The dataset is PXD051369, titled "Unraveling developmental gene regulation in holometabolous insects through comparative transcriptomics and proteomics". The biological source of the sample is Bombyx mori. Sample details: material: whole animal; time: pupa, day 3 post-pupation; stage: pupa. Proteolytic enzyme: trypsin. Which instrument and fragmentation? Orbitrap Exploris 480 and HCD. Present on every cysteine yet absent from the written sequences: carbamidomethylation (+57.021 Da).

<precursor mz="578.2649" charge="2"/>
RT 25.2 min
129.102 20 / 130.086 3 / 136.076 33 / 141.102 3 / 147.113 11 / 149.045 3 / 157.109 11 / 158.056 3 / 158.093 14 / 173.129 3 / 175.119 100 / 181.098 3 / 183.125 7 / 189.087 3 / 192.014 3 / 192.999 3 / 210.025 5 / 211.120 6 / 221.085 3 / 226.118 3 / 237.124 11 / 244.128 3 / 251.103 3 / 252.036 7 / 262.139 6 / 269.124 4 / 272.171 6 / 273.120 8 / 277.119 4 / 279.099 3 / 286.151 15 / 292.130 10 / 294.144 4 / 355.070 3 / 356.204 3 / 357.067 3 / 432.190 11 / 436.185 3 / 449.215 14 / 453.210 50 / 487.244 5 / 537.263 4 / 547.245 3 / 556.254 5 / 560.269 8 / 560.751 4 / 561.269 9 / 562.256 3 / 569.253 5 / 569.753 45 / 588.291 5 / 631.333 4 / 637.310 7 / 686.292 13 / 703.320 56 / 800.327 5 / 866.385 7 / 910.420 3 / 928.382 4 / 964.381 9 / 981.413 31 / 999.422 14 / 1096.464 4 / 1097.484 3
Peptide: RAQMTDYDR (firm)
Precursor mass error: +1.2 ppm
Explained intensity: 67%
Cleavages seen: 8 of 8
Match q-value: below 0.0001
Neutral mass: 1154.515 Da
Fragment annotation:
136.076,immonium Y
157.109,y(1)-H2O
158.093,y(1)-NH3
175.119,y(1)
211.120,b(2)-NH3
244.128,b(4)++
251.103,int. DY-CO
273.120,y(2)-NH3
279.099,int. DY
356.204,b(3)
432.190,int. AQMT
436.185,y(3)-NH3
453.210,y(3)
487.244,b(4)
569.253,parent-H2O++
569.753,parent-NH3++
588.291,b(5)
686.292,b(6)-NH3
703.320,b(6)
800.327,y(6)
866.385,b(7)
928.382,y(7)
964.381,b(8)-NH3
981.413,b(8)
999.422,y(8)